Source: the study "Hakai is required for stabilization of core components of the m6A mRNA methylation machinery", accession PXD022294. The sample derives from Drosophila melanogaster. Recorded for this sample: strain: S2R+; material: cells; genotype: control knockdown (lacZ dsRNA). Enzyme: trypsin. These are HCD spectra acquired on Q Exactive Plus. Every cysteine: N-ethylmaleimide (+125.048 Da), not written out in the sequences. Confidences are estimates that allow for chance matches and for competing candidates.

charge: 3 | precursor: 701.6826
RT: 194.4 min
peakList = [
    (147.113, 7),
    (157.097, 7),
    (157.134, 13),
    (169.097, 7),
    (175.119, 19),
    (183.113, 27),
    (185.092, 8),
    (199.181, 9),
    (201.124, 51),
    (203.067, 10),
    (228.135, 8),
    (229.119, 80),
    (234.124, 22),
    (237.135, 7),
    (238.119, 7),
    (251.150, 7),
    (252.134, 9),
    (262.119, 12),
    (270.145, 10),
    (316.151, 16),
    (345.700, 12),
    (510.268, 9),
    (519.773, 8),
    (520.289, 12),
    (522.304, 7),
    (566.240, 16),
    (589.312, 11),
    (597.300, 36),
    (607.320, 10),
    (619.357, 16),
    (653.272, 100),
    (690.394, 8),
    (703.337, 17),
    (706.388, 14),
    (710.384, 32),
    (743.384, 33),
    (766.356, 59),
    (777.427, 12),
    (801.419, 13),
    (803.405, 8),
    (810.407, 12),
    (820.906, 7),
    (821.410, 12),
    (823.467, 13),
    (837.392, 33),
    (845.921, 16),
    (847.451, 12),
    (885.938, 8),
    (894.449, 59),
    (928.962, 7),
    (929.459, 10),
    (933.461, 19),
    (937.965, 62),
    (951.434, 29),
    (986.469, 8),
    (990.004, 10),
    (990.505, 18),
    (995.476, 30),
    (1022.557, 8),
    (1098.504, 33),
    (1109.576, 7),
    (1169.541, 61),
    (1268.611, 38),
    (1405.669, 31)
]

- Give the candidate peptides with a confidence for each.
  LDSPATLHVAFNALSCYR
P(correct): 99%

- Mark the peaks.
  653.272  y4
229.119  b2
937.965  y16^2
1169.541  y9
894.449  y15^2
766.356  y5
201.124  a2
1268.611  y10
837.392  y6
1098.504  y8
1405.669  y11
995.476  y17^2
951.434  y7
234.124  int. FN-CO
175.119  y1
703.337  y11^2
566.240  y3
619.357  int. PATLHV
316.151  b3
845.921  y14^2
520.289  int. PATLH
262.119  int. FN
810.407  y13^2
270.145  int. PAT
203.067  int. DS
929.459  y16-NH3^2
252.134  int. PAT-H2O
885.938  y15-NH3^2
986.469  y17-H2O^2
185.092  int. SP
237.135  int. HV
928.962  y16-H2O^2
169.097  int. PA
251.150  int. LH
157.097  int. SP-CO

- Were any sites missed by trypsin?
  None.